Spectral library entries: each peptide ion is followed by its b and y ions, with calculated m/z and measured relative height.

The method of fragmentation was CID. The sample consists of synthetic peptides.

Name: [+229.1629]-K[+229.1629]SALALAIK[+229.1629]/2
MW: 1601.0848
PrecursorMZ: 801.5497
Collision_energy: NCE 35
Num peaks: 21
376.276 619 y1
429.305 20 y6^2
464.823 130 y7^2
465.313 70 b5^2
489.360 40 y2
508.339 30 y8^2
521.855 80 b6^2
560.397 529 y3
587.428 999 b1
613.915 150 b8^2
673.481 599 y4
674.460 240 b2
744.518 50 y5
745.497 70 b3
857.602 20 y6
858.581 20 b4
928.639 699 y7
929.618 390 b5
1015.671 599 y8
1042.703 290 b6
1226.824 370 b8

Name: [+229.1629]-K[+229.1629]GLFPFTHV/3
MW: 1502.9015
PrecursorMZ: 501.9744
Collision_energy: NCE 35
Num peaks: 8
255.145 90 y2
356.193 20 y3
379.270 10 b3^2
574.865 270 b6^2
600.314 10 y5
625.389 999 b7^2
693.919 110 b8^2
747.382 10 y6

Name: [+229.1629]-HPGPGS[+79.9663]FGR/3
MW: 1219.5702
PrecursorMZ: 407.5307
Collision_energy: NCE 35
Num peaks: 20
175.119 90 y1
184.118 20 b1^2
232.140 40 y2
232.645 10 b2^2
261.155 160 b3^2
273.607 20 y4^2
302.118 120 y5^2
309.682 20 b4^2
338.192 50 b5^2
350.644 210 y6^2
367.229 729 b1
379.209 999 y3
427.681 689 y8^2
464.282 10 b2
495.226 80 b7^2
521.303 80 b3
523.737 50 b8^2
546.207 60 y4
603.229 50 y5
700.281 60 y6

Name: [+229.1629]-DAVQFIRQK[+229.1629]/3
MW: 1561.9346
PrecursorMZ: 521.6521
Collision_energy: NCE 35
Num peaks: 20
188.642 21 y1^2
252.671 21 y2^2
330.721 21 y3^2
345.197 250 b1
376.276 333 y1
387.263 62 y4^2
416.234 166 b2
460.798 62 y5^2
504.334 520 y2
515.303 354 b3
530.311 166 b7^2
574.361 146 y7^2
594.340 146 b8^2
609.880 624 y8^2
643.361 999 b4
660.435 21 y3
773.519 42 y4
790.430 416 b5
903.514 125 b6
920.588 21 y5

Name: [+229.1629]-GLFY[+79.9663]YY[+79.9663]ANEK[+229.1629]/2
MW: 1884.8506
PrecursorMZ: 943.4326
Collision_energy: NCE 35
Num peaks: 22
287.192 260 b1
376.276 999 y1
400.276 669 b2
505.318 380 y2
547.344 939 b3
548.749 150 y6^2
619.361 440 y3
670.264 60 y7^2
690.398 410 y4
743.798 80 y8^2
790.374 709 b4
800.340 140 y9^2
933.428 190 y5
953.437 210 b5
1096.491 839 y6
1196.467 350 b6
1267.504 320 b7
1339.521 639 y7
1381.547 380 b8
1486.589 480 y8
1510.589 579 b9
1599.673 120 y9

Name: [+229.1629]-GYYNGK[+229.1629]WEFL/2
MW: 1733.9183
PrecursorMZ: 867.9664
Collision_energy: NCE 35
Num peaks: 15
287.192 20 b1
450.255 60 b2
571.324 190 b6^2
613.318 50 b3
664.364 140 b7^2
727.361 80 b4
728.885 999 b8^2
784.383 30 b5
802.419 529 b9^2
951.550 20 y5
1008.572 80 y6
1122.615 70 y7
1141.641 30 b6
1285.678 70 y8
1448.741 30 y9

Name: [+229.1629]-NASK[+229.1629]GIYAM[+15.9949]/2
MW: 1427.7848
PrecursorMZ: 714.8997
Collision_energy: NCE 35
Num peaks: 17
344.213 50 b1
400.154 20 y3
415.250 40 b2
430.274 60 b4^2
458.784 80 b5^2
502.282 40 b3
515.326 400 b6^2
596.858 490 b7^2
632.377 999 b8^2
859.540 40 b4
916.562 20 b5
927.517 20 y6
1014.549 40 y7
1029.646 90 b6
1085.586 30 y8
1192.709 30 b7
1263.746 20 b8

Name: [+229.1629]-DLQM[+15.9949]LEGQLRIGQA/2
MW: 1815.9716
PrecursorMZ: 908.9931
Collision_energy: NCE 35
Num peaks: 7
345.197 400 b1
586.340 400 b3
715.387 200 b10^2
842.484 999 y8
864.469 400 b13^2
971.527 200 y9
975.502 400 b6

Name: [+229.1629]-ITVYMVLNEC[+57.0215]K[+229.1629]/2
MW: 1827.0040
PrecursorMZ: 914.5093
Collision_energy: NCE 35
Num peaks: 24
343.254 252 b1
376.276 692 y1
444.302 373 b2
446.742 22 y5^2
536.306 384 y2
543.370 494 b3
643.328 22 y8^2
665.349 230 y3
692.862 11 y9^2
706.434 768 b4
743.386 22 y10^2
779.392 779 y4
837.474 856 b5
892.476 999 y5
936.543 680 b6
991.544 549 y6
1049.627 472 b7
1122.585 626 y7
1163.670 165 b8
1285.648 801 y8
1292.712 198 b9
1384.717 220 y9
1452.743 66 b10
1485.764 516 y10

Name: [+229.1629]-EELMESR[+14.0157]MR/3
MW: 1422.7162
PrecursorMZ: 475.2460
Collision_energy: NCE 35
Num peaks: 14
175.119 90 y1
282.158 999 y4^2
306.159 80 y2
359.213 60 b1
412.199 30 y6^2
468.741 260 y7^2
488.255 200 b2
533.263 100 y8^2
559.789 190 b7^2
563.308 20 y4
601.339 250 b3
625.310 110 b8^2
732.380 110 b4
861.423 290 b5

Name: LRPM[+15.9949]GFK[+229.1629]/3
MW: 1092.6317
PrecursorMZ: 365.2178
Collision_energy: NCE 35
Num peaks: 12
257.644 30 b4^2
262.176 100 y2^2
270.192 260 b2
286.155 100 b5^2
290.686 50 y3^2
376.276 889 y1
412.731 999 y5^2
490.781 50 y6^2
514.281 40 b4
523.344 50 y2
571.302 70 b5
580.366 70 y3